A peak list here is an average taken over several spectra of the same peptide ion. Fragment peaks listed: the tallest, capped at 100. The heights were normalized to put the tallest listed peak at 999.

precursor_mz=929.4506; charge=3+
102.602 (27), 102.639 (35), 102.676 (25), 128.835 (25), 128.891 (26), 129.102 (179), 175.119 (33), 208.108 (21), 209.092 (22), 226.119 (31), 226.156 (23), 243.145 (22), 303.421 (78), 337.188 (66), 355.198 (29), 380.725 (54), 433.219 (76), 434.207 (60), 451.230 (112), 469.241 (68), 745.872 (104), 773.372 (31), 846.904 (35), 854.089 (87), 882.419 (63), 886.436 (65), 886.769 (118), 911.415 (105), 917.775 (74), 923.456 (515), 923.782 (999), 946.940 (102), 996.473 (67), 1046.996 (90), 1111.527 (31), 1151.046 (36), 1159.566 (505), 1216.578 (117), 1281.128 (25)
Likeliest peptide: EPKNPQTVEASDSSNPMVDRSTIQR
Estimated confidence: 90%
Molecular formula: C113H188N36O44S
Calculated mass: 2785.3301 Da
Bonds covered: 12 of 24
Order not shown by the fragments: P5-Q6, S11-D12, S13-D19, R20-Q24
Assigned peaks:
923.782  prec-NH3+++
923.456  prec-H2O+++
1159.566  y21++
886.769  y24+++ M+1
1216.578  y22++
451.230  b4-H2O
745.872  y13++
946.940  y17++
1046.996  y19++
854.089  y23+++
469.241  b4
996.473  y18++
337.188  b3-H2O
886.436  y24+++
882.419  y16++
380.725  y6++
1151.046  y21-NH3++
846.904  y15++
175.119  y1
226.119  b4-H2O++
355.198  b3
226.156  internal-PK
243.145  internal-KN
209.092  b2-H2O

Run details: The sample material stems from Escherichia coli. Ion dissociation was performed by HCD.